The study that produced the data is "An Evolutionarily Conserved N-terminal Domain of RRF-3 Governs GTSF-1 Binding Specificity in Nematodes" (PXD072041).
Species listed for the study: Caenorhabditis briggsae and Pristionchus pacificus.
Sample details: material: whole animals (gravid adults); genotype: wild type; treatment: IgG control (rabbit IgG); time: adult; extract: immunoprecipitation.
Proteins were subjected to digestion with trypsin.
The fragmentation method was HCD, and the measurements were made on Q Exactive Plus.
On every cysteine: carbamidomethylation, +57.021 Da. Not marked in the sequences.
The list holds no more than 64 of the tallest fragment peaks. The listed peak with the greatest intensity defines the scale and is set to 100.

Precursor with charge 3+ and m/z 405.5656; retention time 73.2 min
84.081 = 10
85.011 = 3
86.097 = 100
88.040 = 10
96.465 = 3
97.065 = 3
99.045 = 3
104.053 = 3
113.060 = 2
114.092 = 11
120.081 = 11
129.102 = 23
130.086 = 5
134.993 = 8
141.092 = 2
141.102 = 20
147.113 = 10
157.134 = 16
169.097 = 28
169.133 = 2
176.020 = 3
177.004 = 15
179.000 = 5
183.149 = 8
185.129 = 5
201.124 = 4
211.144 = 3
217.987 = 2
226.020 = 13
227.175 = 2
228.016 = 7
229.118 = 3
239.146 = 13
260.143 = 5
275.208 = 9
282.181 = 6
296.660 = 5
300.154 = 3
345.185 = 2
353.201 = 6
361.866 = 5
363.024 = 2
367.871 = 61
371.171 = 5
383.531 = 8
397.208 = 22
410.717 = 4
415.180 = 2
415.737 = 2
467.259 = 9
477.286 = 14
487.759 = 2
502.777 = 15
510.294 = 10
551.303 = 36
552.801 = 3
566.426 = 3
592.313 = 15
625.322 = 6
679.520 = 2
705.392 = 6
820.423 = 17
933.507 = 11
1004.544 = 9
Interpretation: LPALDLDAMKK, probability 99%
Modified residues: none
Formula: C54H95N13O16S
Calculated mass: 1213.6740 Da
Cleavages seen: 9 of 10
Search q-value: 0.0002
Taxon: Pristionchus pacificus
Order not fixed by the main ion series: A8-M9
Peaks accounted for: Imm-K-NH3 (84.081) | Imm-L/I (86.097) | Imm-D (88.040) | Imm-M (104.053) | y1-H2O (129.102) | y1-NH3 (130.086) | int PA-CO (141.102) | y1 (147.113) | int AL-CO (157.134) | int PA (169.097) | a2 (183.149) | int AL (185.129) | int LD-CO (201.124) | b2 (211.144) | int LD (229.118) | y4++ (239.146) | int MK (260.143) | y2 (275.208) | b3 (282.181) | y5++ (296.660) | int ALD (300.154) | y6++ (353.201) | y10+++ (367.871) | int PALD (397.208) | y7++ (410.717) | int DLDA (415.180) | y8++ (467.259) | y4 (477.286) | y9++ (502.777) | b5 (510.294) | y10++ (551.303) | y5 (592.313) | int PALDLD (625.322) | y6 (705.392) | y7 (820.423) | y8 (933.507) | y9 (1004.544)